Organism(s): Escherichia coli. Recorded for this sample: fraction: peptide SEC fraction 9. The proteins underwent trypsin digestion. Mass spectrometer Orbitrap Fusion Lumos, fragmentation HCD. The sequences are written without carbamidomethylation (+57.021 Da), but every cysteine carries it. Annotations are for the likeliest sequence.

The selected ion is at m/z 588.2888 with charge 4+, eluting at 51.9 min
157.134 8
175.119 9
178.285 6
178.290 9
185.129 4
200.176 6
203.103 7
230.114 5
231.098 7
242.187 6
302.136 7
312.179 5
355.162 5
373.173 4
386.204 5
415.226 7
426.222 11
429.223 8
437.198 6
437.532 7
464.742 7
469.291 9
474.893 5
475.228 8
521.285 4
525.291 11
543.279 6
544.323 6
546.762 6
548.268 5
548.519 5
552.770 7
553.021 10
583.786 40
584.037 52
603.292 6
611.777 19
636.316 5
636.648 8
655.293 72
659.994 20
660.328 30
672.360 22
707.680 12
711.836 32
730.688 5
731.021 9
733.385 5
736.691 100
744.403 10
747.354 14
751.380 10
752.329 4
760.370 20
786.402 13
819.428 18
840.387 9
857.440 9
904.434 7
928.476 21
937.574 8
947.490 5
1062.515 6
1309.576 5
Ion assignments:
mz,ion
175.119,y1
312.179,y2
426.222,y3
525.291,y4
672.360,y5
819.428,y6
947.490,y7
1062.515,y8
611.777,y9(2+)
1309.576,y10
655.293,y10(2+)
437.198,y10(3+)
711.836,y11(2+)
474.893,y11(3+)
747.354,y12(2+)
840.387,y14(2+)
904.434,y15(2+)
603.292,y15(3+)
636.316,y16(3+)
659.994,y17(3+)
707.680,y18(3+)
736.691,y19(3+)
552.770,y19(4+)
760.370,y20(3+)
230.114,b3
373.173,b4
543.279,b6
786.402,b8
857.440,b9
429.223,b9(2+)
928.476,b10
464.742,b10(2+)
521.285,b11(2+)
355.162,b4-18
583.786,parent-18(4+)
584.037,parent-17(4+)
157.134,int. AL-28
185.129,int. AL
203.103,int. SE[+14.0157]-28
231.098,int. SE[+14.0157]
302.136,int. ASE[+14.0157]
386.204,int. KDAA
437.532,y10(3+) 13C
475.228,y11(3+) 13C
553.021,y19(4+) 13C
636.648,y16(3+) 13C
660.328,y17(3+) 13C
Best candidate: AASE[+14.0157]AVKDAALSCDQFFVNHR
Reliability: 0.90
Could also be: none close
PTMs: methylation on E4
Molecular formula: C101H156N30O33S
Calculated mass: 2349.1172 Da
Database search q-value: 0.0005
From protein: Small ribosomal subunit protein uS2 (rpsB, P0A7V2)
Location: 75-95
Species: Escherichia coli
Precursor neutral mass: 2349.126 Da
Residues whose order the peaks leave open: none